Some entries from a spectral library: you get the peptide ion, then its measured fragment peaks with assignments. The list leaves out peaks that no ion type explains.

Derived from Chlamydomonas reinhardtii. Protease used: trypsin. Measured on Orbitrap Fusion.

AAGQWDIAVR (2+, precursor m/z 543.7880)
86.097; 26 = imm. L/I | 115.087; 41 = a2 | 143.081; 37 = b2 | 175.118; 32 = y1 | 345.223; 26 = y3
458.307; 26 = y4 | 573.331; 42 = y5 | 759.411; 100 = y6
How sure: 99%